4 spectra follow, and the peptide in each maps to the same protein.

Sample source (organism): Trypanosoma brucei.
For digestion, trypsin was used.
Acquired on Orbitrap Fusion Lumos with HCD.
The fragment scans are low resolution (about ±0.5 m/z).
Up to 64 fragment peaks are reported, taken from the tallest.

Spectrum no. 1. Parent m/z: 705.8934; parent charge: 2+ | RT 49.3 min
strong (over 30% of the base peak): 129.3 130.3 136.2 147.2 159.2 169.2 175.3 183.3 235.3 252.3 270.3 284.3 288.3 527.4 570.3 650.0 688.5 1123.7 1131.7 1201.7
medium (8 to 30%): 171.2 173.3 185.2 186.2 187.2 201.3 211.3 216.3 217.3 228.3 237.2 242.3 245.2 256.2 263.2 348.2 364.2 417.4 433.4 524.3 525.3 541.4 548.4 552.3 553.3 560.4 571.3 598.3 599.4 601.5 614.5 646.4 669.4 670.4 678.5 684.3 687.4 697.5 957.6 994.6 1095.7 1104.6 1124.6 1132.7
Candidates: {"YVTFVLRDEIR": "98%"}
Matched peaks: 175.3 y1, 235.3 a2, 245.2 b2-H2O, 263.2 b2, 270.3 y2-H2O, 288.3 y2, 364.2 b3, 417.4 y3, 688.5 y5, 994.6 b8, 1123.7 b9, 1124.6 b9 isotope

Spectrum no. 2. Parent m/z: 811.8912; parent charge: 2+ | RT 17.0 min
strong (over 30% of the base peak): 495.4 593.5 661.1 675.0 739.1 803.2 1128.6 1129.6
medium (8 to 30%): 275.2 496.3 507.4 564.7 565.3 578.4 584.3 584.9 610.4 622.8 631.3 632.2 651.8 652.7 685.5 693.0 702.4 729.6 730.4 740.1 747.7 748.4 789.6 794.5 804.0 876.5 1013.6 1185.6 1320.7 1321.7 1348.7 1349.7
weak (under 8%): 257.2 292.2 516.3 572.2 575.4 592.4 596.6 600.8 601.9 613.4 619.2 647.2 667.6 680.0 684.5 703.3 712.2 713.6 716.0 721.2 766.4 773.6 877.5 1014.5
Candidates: {"RVC[Carbamidomethyl]NTASSHDGYKK": "99%"}
Matched peaks: 275.2 y2, 495.4 y4, 496.3 y4 isotope, 507.4 b9^2, 592.4 y5-H2O, 593.5 b11^2, 610.4 y5, 613.4 b5-H2O, 631.3 b5, 675.0 b12^2, 685.5 b6-NH3, 702.4 b6, 730.4 y6-NH3, 739.1 b13^2, 803.2 p-H2O^2, 876.5 b8, 877.5 b8 isotope, 1013.6 b9, 1014.5 b9 isotope, 1128.6 b10, 1129.6 b10 isotope, 1185.6 b11, 1348.7 b12

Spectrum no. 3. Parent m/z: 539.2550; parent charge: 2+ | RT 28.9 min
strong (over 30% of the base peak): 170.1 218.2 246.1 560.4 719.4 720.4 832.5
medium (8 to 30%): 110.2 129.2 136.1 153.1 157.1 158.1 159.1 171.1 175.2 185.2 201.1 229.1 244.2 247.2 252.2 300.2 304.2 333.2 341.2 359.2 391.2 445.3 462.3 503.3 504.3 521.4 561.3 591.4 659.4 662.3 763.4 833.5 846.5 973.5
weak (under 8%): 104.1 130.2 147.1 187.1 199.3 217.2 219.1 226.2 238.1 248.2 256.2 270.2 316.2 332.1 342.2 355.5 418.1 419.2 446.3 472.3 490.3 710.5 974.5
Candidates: {"NMLGAEEGTR": "99%"}
Matched peaks: 104.1 imm M, 157.1 y1-H2O, 158.1 y1-NH3, 175.2 y1, 218.2 a2, 229.1 b2-NH3, 246.1 b2, 316.2 y3-NH3, 333.2 y3, 341.2 b3-H2O, 359.2 b3, 445.3 y4-NH3, 462.3 y4, 591.4 y5, 662.3 y6, 719.4 y7, 720.4 y7 isotope, 832.5 y8, 833.5 y8 isotope

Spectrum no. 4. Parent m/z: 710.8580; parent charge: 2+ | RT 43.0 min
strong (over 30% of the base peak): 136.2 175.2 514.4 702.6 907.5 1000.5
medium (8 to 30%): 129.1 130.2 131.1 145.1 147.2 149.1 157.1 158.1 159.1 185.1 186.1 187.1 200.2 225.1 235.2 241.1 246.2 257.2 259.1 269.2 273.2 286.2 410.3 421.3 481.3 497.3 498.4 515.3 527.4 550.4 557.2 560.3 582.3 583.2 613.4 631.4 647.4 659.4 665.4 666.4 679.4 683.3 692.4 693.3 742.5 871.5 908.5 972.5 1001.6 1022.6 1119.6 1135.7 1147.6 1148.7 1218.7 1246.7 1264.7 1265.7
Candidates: {"REIDVEEEFVR": "99%"}
Matched peaks: 129.1 a1, 157.1 y1-H2O, 175.2 y1, 269.2 b2-NH3, 286.2 b2, 421.3 y3, 497.3 b4-NH3, 514.4 b4, 515.3 b4 isotope, 550.4 y4, 613.4 b5, 679.4 y5, 742.5 b6, 871.5 b7, 907.5 y7, 908.5 y7 isotope, 972.5 a8, 1000.5 b8, 1001.6 b8 isotope, 1022.6 y8, 1119.6 a9, 1135.7 y9, 1147.6 b9, 1148.7 b9 isotope, 1218.7 a10, 1246.7 b10, 1264.7 y10, 1265.7 y10 isotope

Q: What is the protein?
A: Paraflagellar rod protein (Tb03.5L5.480, Q580U4).